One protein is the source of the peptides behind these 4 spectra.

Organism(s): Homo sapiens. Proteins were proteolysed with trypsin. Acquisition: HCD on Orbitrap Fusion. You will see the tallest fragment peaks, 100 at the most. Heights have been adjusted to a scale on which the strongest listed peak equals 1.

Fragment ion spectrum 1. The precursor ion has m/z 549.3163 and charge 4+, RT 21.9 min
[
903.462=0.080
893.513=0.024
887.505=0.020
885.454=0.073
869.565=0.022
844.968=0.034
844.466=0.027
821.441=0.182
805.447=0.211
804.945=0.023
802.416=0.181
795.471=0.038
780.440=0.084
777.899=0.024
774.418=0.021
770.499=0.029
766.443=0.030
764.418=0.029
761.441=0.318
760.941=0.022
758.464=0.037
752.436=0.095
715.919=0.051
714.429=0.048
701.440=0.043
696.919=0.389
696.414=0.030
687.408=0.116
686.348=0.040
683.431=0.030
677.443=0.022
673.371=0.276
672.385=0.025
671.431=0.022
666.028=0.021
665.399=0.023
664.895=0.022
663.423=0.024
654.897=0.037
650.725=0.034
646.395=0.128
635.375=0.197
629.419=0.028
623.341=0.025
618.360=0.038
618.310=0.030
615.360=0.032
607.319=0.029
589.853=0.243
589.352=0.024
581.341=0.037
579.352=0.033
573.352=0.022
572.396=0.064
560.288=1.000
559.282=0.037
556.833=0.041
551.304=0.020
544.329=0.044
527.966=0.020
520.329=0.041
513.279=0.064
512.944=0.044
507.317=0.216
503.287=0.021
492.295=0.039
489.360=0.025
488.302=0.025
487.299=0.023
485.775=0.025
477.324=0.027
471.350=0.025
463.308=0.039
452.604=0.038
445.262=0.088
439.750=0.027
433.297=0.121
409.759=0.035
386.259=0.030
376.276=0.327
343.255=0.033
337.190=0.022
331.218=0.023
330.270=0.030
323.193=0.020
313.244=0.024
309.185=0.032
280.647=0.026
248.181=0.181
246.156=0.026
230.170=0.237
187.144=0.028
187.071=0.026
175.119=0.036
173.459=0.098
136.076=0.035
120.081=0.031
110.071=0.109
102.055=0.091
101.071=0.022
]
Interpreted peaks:
b3: 560.288
y8++: 696.919
y1: 376.276
y9++: 761.441
b4: 673.371
y6++: 589.853
whole tag: 230.170
y2: 507.317
y3: 635.375
y5: 821.441
b5: 802.416
y7++: 646.395
b8++: 687.408
y9-H2O++: 752.436
imm(E): 102.055
b2: 445.262
b10++: 780.440
b6: 903.462
b6-H2O: 885.454
int. TLK[TMT6plex]: 572.396
b9++: 715.919
int. K[TMT6plex]GE: 544.329
int. ETLK[TMT6plex]: 701.440
y6-NH3++: 581.341
b11++ iso1: 844.968
y4: 764.418
int. TLK[TMT6plex]G: 629.419
b11++: 844.466
int. GE: 187.071
int. K[TMT6plex]GEQ: 672.385
int. LK[TMT6plex]: 471.350
b1: 331.218
imm(Q): 101.071
a5: 774.418
Peptide call: [TMT6plex]-TNDIETLK[TMT6plex]GEQMK[TMT6plex]
Posterior probability: 99%

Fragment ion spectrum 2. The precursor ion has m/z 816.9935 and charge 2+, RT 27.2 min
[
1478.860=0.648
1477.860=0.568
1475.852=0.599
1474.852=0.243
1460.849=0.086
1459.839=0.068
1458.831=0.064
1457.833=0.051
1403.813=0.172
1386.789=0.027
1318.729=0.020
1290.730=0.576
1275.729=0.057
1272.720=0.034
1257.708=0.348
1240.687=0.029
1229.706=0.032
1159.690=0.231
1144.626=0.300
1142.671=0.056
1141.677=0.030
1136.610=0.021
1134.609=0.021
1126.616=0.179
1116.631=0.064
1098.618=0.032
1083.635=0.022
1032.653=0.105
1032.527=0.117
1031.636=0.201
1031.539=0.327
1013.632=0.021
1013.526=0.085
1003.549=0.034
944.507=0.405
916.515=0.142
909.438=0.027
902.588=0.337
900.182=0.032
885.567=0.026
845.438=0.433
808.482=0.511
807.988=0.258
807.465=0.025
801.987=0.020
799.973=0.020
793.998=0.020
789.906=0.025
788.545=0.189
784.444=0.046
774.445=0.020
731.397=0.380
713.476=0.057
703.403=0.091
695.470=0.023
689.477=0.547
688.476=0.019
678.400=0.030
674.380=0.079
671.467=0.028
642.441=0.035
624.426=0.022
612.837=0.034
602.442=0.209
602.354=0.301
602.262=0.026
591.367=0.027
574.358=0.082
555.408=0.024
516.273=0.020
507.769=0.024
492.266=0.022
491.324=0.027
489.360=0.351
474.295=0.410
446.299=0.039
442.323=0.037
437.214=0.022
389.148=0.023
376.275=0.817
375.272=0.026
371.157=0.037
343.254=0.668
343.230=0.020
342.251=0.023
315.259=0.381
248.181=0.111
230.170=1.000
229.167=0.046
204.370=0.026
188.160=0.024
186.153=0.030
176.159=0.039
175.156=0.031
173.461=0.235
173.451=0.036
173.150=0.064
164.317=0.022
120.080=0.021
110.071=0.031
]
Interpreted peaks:
whole tag: 230.170
y1: 376.275
b1: 343.254
y9: 1290.730
y4: 689.477
precursor-NH3++: 808.482
b5: 845.438
b2: 474.295
b6: 944.507
a1: 315.259
b4: 731.397
y2: 489.360
b9: 1257.708
y6: 902.588
b7: 1031.539
b3: 602.354
b8: 1144.626
precursor-H2O++: 807.988
y8: 1159.690
y3: 602.442
y7: 1031.636
y5: 788.545
b8-H2O: 1126.616
a6: 916.515
a4: 703.403
b7-H2O: 1013.526
a3: 574.358
a8: 1116.631
y8-NH3: 1142.671
a2: 446.299
a7: 1003.549
y9-H2O: 1272.720
a9: 1229.706
y8-H2O: 1141.677
b9-NH3: 1240.687
y4-H2O: 671.467
y6-NH3: 885.567
int. MQE: 389.148
Peptide call: [TMT6plex]-IMQENVSLIK[TMT6plex]
Posterior probability: 99%

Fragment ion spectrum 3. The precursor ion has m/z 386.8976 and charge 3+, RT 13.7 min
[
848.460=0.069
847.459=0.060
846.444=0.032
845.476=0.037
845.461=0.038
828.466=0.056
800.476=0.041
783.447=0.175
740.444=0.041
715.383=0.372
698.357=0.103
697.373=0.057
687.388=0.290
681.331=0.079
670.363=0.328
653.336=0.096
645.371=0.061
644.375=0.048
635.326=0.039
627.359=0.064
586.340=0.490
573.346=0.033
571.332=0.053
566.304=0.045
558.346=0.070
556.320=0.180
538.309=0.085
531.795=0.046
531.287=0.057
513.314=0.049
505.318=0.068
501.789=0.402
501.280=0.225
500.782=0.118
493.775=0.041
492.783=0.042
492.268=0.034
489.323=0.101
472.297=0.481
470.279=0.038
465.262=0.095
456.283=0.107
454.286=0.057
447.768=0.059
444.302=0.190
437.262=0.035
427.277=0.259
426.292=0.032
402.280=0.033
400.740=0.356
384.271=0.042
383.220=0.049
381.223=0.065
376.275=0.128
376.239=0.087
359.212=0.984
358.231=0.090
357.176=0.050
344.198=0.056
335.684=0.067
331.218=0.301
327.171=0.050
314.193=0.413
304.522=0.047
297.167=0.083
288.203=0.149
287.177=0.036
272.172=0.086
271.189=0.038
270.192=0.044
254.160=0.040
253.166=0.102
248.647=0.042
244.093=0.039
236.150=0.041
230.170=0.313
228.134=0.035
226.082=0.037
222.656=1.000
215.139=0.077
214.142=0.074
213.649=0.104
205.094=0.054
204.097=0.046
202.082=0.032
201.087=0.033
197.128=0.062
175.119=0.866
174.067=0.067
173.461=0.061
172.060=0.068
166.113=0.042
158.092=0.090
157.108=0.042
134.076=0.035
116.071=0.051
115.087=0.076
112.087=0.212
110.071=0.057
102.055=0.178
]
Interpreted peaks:
y3++: 222.656
b1: 359.212
y1: 175.119
b3: 586.340
b2: 472.297
y2-NH3: 314.193
b4: 715.383
y6++: 400.740
y5-NH3: 670.363
whole tag: 230.170
y2: 331.218
y5: 687.388
y3-NH3: 427.277
imm(R-NH3): 112.087
y3: 444.302
y4-NH3: 556.320
imm(E): 102.055
y6-NH3: 783.447
b4-NH3: 698.357
y1-NH3: 158.092
y3-NH3++: 214.142
a3: 558.346
y5-NH3++: 335.684
precursor-NH3+++: 381.223
b4-H2O: 697.373
b2-H2O: 454.286
b5: 828.466
y5++: 344.198
int. INE: 357.176
int. LR: 270.192
b6++: 492.783
y1-H2O: 157.108
y2++: 166.113
y6: 800.476
int. NE: 244.093
int. NE-H2O: 226.082
y4++: 287.177
int. IN: 228.134
y4: 573.346
y3-H2O: 426.292
Peptide call: [TMT6plex]-EINELRR
Posterior probability: 99%

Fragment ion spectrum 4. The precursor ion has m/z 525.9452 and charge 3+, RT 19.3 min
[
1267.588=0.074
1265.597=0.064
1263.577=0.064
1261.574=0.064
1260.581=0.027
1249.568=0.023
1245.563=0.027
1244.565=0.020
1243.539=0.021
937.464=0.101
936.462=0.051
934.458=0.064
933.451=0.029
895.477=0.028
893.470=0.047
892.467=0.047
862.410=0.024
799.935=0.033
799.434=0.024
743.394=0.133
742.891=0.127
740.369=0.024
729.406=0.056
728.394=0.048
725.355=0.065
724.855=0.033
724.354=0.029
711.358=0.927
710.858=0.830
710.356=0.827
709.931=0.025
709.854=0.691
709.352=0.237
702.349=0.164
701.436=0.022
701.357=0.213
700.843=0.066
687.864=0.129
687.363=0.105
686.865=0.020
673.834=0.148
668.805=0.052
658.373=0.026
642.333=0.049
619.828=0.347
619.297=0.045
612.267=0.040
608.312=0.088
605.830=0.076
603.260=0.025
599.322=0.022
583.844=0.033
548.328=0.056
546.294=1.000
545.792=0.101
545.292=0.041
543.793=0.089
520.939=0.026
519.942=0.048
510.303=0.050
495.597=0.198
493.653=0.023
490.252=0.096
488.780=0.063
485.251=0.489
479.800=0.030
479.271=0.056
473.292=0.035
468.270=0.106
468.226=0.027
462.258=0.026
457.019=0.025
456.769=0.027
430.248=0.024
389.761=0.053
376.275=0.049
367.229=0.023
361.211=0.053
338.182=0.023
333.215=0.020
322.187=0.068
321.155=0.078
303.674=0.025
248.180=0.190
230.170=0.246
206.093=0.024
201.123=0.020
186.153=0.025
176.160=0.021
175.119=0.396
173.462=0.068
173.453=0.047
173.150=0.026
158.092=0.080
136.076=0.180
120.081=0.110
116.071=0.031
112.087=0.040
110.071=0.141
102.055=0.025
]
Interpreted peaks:
b5++: 546.294
y3: 485.251
y1: 175.119
b6++: 619.828
whole tag: 230.170
b7++: 701.357
imm(Y): 136.076
imm(F): 120.081
b2: 490.252
y6++: 543.793
y7++: 608.312
y1-NH3: 158.092
y2-NH3: 321.155
b4++: 488.780
y5++: 479.271
b1: 361.211
precursor-H2O+++: 519.942
b3: 619.297
imm(R-NH3): 112.087
y3-NH3: 468.226
a2: 462.258
imm(E): 102.055
y2: 338.182
a1: 333.215
Peptide call: [TMT6plex]-MEEK[TMT6plex]DFYR
Posterior probability: 99%

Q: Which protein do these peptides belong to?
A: Cilia- and flagella-associated protein 57 (CFAP57, Q96MR6).

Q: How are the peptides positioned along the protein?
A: MEEKDFYR (310-317), TNDIETLKGEQMK (914-926), IMQENVSLIK (1133-1142), EINELRR (1143-1149).

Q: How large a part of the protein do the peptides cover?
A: They cover 38 of 1250 residues (3%).